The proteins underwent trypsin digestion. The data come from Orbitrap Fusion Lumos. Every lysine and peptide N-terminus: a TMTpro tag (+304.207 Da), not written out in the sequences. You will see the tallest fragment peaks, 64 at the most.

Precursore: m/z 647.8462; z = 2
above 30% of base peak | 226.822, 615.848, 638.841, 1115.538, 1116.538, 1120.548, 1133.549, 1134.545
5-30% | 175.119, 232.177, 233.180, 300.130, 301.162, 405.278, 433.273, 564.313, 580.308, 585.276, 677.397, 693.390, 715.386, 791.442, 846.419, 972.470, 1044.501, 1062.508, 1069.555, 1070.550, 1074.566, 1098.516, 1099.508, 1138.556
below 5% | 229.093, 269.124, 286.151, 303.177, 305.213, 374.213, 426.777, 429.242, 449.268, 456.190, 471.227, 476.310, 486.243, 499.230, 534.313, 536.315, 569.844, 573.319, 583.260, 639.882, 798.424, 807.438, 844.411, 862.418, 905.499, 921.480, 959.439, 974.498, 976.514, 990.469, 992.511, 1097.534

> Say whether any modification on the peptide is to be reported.
Yes. Reportable: oxidation on M2.

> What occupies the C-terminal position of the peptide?
R (arginine).

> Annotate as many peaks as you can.
y1 +R 175.119 | y2 +Q 303.177 | y3 +A 374.213 | y6 +LNN 715.386 | y7 +M[Oxidation] 862.418 | b1 +Q 433.273 | b2 +M[Oxidation] 580.308 | b3 +L 693.390 | b4 +N 807.438 | b5 +N 921.480 | b6 +A 992.511 | y2-NH3 286.151 | y4-NH3 471.227 | y5-NH3 585.276 | y7-CH4SO 798.424 | b6-H2O 974.498 | a1 405.278 | parent-CH4SO^2+ 615.848 | parent-H2O^2+ 638.841 | whole tag 305.213

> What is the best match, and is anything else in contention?
1. QM[Oxidation]LNNAQR | 0.99

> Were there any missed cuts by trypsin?
No.